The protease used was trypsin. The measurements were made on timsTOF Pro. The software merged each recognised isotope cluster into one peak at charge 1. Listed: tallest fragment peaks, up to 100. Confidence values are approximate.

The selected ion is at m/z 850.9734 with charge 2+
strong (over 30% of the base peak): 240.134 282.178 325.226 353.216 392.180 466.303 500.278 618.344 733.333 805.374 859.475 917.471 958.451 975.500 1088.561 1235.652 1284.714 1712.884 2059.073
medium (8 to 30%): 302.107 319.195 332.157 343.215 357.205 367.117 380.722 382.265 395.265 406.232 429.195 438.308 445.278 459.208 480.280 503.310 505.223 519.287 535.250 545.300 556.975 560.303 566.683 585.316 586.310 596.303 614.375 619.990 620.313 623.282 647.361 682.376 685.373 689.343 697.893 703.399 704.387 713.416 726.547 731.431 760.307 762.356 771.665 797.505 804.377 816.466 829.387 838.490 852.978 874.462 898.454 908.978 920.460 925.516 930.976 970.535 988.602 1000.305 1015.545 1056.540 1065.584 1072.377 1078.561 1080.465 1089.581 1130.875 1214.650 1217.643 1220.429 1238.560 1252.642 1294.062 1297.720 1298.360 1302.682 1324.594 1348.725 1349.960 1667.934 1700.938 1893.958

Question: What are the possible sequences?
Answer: APAIIFIDEIDAIATK [0.99]

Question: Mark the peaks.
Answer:
y3: 319.195
y5: 503.310
y6: 618.344
y7: 731.431
y9: 975.500
y11: 1235.652
y12: 1348.725
b3: 240.134
b4: 353.216
b5: 466.303
b9: 970.535
y7-H2O: 713.416
y11-H2O: 1217.643
b10-H2O: 1065.584
a5: 438.308
precursor: 1700.938
internal-PAI: 282.178
internal-PAII: 395.265
internal-EIDA: 429.195
internal-AIIF: 445.278